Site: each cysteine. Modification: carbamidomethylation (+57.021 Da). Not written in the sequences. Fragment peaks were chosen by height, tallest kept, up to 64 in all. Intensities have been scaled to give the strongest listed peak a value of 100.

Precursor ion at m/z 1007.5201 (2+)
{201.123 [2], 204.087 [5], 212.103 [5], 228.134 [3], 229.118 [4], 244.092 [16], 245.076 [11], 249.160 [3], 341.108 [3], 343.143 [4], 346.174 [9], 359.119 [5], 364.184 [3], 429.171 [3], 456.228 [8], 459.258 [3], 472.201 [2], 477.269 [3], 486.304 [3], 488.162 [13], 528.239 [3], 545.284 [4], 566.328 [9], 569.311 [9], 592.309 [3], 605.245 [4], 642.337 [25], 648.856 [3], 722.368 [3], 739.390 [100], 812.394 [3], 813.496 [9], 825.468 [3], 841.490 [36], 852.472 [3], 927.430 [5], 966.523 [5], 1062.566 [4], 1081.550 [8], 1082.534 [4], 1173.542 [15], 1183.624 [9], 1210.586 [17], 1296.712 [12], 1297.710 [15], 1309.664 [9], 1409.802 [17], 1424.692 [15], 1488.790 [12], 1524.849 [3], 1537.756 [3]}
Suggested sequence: LYSLLDVEDNLPPPCIR, probability 0.99
Error: +0.8 ppm; Bonds covered: 11 of 16; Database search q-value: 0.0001; From protein: Protein transport protein Sec24C (NEZAVI_LOCUS12574, A0A9P0HLV5); Residues: 1117-1133; Taxon: Nezara viridula; Observed mass: 2013.026 Da; Residues whose order the peaks leave open: L1-S3, P14-R17
Annotated peaks:
{201.123 [2] = internal SL, 204.087 [5] = ?, 212.103 [5] = ?, 228.134 [3] = internal NL, 229.118 [4] = internal LD, 244.092 [16] = ?, 245.076 [11] = internal ED, 249.160 [3] = a2+, 341.108 [3] = internal EDN-H2O, 343.143 [4] = ?, 346.174 [9] = b3-H2O+, 359.119 [5] = internal EDN, 364.184 [3] = b3+, 429.171 [3] = ?, 456.228 [8] = ?, 459.258 [3] = b4-H2O+, 472.201 [2] = internal EDNL, 477.269 [3] = b4+, 486.304 [3] = ?, 488.162 [13] = ?, 528.239 [3] = ?, 545.284 [4] = y4+, 566.328 [9] = ?, 569.311 [9] = ?, 592.309 [3] = ?, 605.245 [4] = ?, 642.337 [25] = y5+, 648.856 [3] = ?, 722.368 [3] = y6-NH3+, 739.390 [100] = y6+, 812.394 [3] = ?, 813.496 [9] = ?, 825.468 [3] = ?, 841.490 [36] = ?, 852.472 [3] = y7+, 927.430 [5] = ?, 966.523 [5] = y8+, 1062.566 [4] = ?, 1081.550 [8] = y9+, 1082.534 [4] = ?, 1173.542 [15] = ?, 1183.624 [9] = ?, 1210.586 [17] = y10+, 1296.712 [12] = ?, 1297.710 [15] = ?, 1309.664 [9] = y11+, 1409.802 [17] = ?, 1424.692 [15] = y12+, 1488.790 [12] = ?, 1524.849 [3] = ?, 1537.756 [3] = y13+}

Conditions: Derived from Nezara viridula. The sample: material: salivary glands; sex and stage: mature female; extract: soluble protein extract, trypsin digest. The digest was prepared with trypsin. The experiment used Q Exactive Plus as its mass spectrometer.